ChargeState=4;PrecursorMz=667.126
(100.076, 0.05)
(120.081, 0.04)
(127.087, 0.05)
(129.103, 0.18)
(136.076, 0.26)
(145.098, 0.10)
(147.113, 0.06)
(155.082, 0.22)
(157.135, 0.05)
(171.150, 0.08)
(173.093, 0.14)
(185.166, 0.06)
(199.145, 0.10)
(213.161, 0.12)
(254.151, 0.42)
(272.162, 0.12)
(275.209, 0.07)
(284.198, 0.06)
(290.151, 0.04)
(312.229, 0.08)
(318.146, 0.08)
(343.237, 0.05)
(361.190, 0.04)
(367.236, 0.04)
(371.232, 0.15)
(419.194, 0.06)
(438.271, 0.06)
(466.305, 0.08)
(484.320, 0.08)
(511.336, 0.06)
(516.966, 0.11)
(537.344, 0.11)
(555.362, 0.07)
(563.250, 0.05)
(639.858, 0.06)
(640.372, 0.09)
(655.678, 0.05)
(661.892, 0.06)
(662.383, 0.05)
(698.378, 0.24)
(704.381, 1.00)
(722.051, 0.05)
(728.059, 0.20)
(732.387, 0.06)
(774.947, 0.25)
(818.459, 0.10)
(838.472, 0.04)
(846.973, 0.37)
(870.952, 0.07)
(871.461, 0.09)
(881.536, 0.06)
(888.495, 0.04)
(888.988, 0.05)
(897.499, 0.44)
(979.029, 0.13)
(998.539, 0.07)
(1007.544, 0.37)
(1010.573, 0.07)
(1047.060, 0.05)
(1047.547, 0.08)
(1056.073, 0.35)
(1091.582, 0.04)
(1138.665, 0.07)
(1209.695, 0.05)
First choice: ATVVLAPGYTGSPELAKELQEHVKK 99%
Mods: none
Chemical formula: C120H197N31O37
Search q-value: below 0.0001
Source protein: Acyl-CoA synthetase (C3Y92_09050, A0A4P6HLD0)
Stretches of unproven order: A1-T2, P13-E14, L19-Q20, H22-V23
Marked peaks:
  704.381 y19+++
  897.499 y16++
  254.151 b3-H2O
  846.973 y15++
  1007.544 y18++
  1056.073 y19++
  136.076 immonium Y
  774.947 y13++
  155.082 b2-H2O
  728.059 y20+++
  129.103 y1-H2O
  371.232 b4
  173.093 b2
  979.029 y17++
  213.161 int VL
  272.162 b3
  516.966 y13+++
  537.344 b6-H2O
  199.145 int VV
  818.459 y14++
  145.098 a2
  640.372 y5
  466.305 b5-H2O
  484.320 b5
  312.229 int VVL
  1047.547 y19-NH3++
  318.146 int PGY
  171.150 int VV-CO
  1010.573 y8
  1138.665 y9
  275.209 y2
  998.539 y18-H2O++
  555.362 b6
  147.113 y1
  185.166 int VL-CO
  284.198 int VLA
  881.536 y7
  661.892 y11++
  511.336 y4
  419.194 int PGYT
  1209.695 y10
  888.988 y16-NH3++
  563.250 int PGYTGS
  343.237 a4
  1047.060 y19-H2O++
  1091.582 y20++
  838.472 y15-NH3++
  888.495 y16-H2O++

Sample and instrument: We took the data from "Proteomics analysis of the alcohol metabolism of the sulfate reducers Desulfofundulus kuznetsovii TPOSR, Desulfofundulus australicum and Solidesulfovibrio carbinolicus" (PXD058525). Experimental condition: material: cells; genotype: wild type; treatment: electron donor: ethanol; dose: 20 mM; medium: sulfate basal medium with cobalt and vitamin B12; time: mid-exponential phase. The protease here was trypsin. Fragmentation: HCD; instrument: Orbitrap Exploris 480.